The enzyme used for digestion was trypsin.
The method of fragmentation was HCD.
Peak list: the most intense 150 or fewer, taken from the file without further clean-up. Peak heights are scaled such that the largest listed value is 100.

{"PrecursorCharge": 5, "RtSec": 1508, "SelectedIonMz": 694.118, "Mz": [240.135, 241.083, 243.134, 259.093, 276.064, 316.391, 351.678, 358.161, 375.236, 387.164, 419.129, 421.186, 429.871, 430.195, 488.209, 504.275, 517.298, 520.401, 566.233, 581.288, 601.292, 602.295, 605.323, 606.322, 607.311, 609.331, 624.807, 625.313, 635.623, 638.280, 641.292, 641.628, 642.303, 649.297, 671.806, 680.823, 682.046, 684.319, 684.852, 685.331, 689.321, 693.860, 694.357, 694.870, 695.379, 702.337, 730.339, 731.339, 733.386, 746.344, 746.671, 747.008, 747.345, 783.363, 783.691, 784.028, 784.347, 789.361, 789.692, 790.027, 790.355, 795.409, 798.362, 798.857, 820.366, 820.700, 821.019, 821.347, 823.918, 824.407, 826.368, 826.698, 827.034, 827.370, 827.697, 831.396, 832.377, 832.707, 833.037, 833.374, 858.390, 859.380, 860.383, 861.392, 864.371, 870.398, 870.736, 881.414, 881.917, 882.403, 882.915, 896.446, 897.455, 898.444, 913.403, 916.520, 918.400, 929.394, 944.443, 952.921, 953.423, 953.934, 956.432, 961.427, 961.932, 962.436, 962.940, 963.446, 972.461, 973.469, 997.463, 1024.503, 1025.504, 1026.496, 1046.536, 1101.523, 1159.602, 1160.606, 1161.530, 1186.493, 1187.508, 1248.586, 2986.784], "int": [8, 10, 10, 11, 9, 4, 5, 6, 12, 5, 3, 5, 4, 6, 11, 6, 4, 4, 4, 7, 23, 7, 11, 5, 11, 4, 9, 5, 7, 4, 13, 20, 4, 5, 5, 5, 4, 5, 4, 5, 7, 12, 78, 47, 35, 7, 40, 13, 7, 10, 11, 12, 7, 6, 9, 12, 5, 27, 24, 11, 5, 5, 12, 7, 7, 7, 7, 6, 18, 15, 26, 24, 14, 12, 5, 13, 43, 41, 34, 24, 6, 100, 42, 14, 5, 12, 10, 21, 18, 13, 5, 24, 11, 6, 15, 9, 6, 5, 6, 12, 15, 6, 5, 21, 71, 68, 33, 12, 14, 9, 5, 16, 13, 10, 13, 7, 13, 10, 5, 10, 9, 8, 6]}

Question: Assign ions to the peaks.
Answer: 375.24 (y3+) | 504.28 (y4+) | 605.32 (y5+) | 733.39 (y6+) | 896.45 (y7+) | 1024.50 (y8+) | 581.29 (y9++) | 1248.59 (y10+) | 624.81 (y10++) | 689.32 (y11++) | 798.36 (y13++) | 913.40 (y15++) | 961.93 (y16++) | 641.63 (y16+++) | 684.32 (y17+++) | 746.34 (y19+++) | 789.36 (y20+++) | 832.38 (y21+++) | 387.16 (b3+) | 488.21 (b4+) | 601.29 (b5+) | 730.34 (b6+) | 859.38 (b7+) | 430.20 (b7++) | 972.46 (b8+) | 1101.52 (b9+) | 680.82 (y11-NH3++) | 952.92 (y16-H2O++) | 953.42 (y16-NH3++) | 421.19 (b7-H2O++) | 241.08 (int. EE-H2O) | 243.13 (int. LE) | 259.09 (int. EE) | 602.30 (b5+ M+1) | 606.32 (y5+ M+1) | 625.31 (y10++ M+1) | 731.34 (b6+ M+1) | 789.69 (y20+++ M+1) | 790.03 (y20+++ M+2) | 790.36 (y20+++ M+3) | 798.86 (y13++ M+1) | 832.71 (y21+++ M+1) | 833.04 (y21+++ M+2) | 833.37 (y21+++ M+3) | 860.38 (b7+ M+1) | 861.39 (b7+ M+2) | 897.46 (y7+ M+1) | 962.44 (y16++ M+1) | 962.94 (y16++ M+2) | 963.45 (y16++ M+3) | 973.47 (b8+ M+1) | 1025.50 (y8+ M+1)

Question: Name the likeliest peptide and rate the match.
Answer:
- DRDTLEEIEEGEKPTESMESHQYQTEVTR [99%]

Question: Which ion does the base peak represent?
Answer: Peak m/z 859.380 -> b7+: the first 7 residues (DRDTLEE), charge 1+.

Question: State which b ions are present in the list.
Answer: b3, b4, b5, b6, b7, b8 and b9.

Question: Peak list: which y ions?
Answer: y3, y4, y5, y6, y7, y8, y9, y10, y11, y13, y15, y16, y17, y19, y20 and y21.